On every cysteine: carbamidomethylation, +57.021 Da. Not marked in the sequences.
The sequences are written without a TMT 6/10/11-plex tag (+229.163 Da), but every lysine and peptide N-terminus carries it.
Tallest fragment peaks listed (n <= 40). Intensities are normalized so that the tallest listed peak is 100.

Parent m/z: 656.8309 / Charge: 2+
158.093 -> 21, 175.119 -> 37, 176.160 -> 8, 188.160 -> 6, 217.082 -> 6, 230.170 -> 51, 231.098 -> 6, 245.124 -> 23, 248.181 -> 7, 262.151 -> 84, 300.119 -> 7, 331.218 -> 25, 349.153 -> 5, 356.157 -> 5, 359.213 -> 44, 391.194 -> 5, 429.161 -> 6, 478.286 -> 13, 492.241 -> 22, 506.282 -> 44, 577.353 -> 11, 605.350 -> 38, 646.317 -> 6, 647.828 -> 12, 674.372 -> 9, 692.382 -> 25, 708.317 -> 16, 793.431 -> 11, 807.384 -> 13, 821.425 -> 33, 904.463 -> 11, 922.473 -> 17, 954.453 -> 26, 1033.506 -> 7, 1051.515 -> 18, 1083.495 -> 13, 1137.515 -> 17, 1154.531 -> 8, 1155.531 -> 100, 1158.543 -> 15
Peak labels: 175.119 y1 +R, 262.151 y2 +S, 391.194 y3 +E, 492.241 y4 +T, 708.317 y6 +SE, 807.384 y7 +V, 954.453 y8 +F, 359.213 b1 +E, 506.282 b2 +F, 605.350 b3 +V, 692.382 b4 +S, 821.425 b5 +E, 922.473 b6 +T, 1051.515 b7 +E, 158.093 y1-NH3, 245.124 y2-NH3, 674.372 b4-H2O, 904.463 b6-H2O, 1033.506 b7-H2O, 331.218 a1, 478.286 a2, 577.353 a3, 793.431 a5, 647.828 parent-H2O++, 217.082 int(SE), 231.098 int(ET), 230.170 cleaved tag
Ranking: {"EFVSETESR": "99%"}
Calculated mass: 1311.6510 Da; Precursor error: -2.8 ppm; Taxon: Homo sapiens; Stretches of unproven order: none

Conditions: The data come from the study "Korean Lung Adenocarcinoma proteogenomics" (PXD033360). The analysed material came from Homo sapiens. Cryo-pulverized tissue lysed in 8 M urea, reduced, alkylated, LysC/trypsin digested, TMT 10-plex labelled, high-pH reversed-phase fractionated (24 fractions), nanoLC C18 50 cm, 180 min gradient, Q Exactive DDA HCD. Proteins were cut into peptides with trypsin. Acquisition: HCD on Q Exactive.